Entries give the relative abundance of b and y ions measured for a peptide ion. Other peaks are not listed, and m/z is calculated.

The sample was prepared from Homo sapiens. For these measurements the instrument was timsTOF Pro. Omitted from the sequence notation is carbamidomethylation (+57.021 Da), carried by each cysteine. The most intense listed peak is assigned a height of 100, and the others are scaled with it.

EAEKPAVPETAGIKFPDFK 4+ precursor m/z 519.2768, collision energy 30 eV
294.1812 → 78 y2
327.1683 → 100 y5++
391.2158 → 71 y6++
409.2082 → 81 y3
458.2245 → 44 b4
476.2427 → 24 b9++
506.2609 → 96 y4
511.7871 → 54 y9++
555.2773 → 39 b5
562.2852 → 32 b11++
562.3110 → 37 y10++
626.3144 → 32 b6
626.8323 → 43 y11++
653.3293 → 76 y5
675.3586 → 27 y12++
711.3854 → 17 b14++
725.3828 → 29 b7
760.4114 → 43 y14++
781.4243 → 42 y6
894.5084 → 29 y7
951.5298 → 66 y8
1022.5670 → 62 y9
1123.5630 → 28 b11
1123.6146 → 31 y10
1252.6572 → 28 y11
1616.8683 → 5 y15

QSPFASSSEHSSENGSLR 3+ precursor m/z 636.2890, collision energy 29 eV
432.2565 → 70 y4
493.7361 → 100 y9++
601.7734 → 91 y11++
645.2895 → 39 y12++
724.3240 → 97 y14++
762.3741 → 46 y7
797.8582 → 51 y15++
846.3846 → 71 y16++
849.4061 → 55 y8

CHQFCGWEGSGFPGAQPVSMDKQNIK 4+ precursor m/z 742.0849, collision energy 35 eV
298.0968 → 50 b2
426.1554 → 51 b3
573.2238 → 29 b4
580.3106 → 49 y10++
630.3933 → 32 y5
745.4203 → 36 y6
756.8956 → 100 y14++
790.2759 → 23 b6
902.4565 → 40 y17++
930.9673 → 49 y18++
952.3856 → 39 b17++
976.3553 → 26 b7
1105.3978 → 29 b8
1162.4193 → 44 b9

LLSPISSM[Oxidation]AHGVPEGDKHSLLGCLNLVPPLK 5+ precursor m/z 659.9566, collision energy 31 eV
260.1969 → 94 y2
357.2496 → 100 y3
454.3024 → 58 y4
553.3708 → 42 y5
666.4549 → 58 y6
780.4978 → 60 y7